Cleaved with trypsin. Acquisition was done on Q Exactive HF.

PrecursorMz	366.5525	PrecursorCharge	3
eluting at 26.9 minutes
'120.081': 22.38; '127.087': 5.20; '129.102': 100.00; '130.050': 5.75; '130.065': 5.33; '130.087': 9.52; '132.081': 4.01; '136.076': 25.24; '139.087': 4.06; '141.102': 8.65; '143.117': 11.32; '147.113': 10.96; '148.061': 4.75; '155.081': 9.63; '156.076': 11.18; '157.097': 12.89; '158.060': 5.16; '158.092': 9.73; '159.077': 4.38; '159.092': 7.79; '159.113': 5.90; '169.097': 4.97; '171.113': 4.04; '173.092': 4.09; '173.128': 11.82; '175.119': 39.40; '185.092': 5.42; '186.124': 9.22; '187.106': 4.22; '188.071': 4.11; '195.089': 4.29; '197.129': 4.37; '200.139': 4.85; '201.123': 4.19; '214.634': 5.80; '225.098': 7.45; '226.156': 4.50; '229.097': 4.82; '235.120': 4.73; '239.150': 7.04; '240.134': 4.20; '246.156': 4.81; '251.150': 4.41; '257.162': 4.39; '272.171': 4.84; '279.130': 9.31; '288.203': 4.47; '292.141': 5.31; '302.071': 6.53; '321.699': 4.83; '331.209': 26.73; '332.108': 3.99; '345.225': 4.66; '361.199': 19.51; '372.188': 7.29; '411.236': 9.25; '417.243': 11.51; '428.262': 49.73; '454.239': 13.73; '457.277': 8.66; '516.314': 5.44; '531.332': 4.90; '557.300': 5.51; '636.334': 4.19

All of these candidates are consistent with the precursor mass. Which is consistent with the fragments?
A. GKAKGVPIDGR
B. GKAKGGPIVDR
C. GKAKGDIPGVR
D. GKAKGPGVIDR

GKAKGDIPGVR, choice C.

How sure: almost certain, 99%
Matched peaks:
| m/z | ion |
|---|---|
| 120.08 | b3-H2O²⁺ |
| 158.09 | y1-NH3 |
| 169.10 | b2-NH3 |
| 175.12 | y1 |
| 186.12 | b2 |
| 214.63 | y4²⁺ |
| 239.15 | b3-H2O |
| 240.13 | b3-NH3 |
| 257.16 | b3 |
| 331.21 | y3 |
| 372.19 | internal-AKGD |
| 411.24 | y4-NH3 |
| 428.26 | y4 |
| 557.30 | b6 |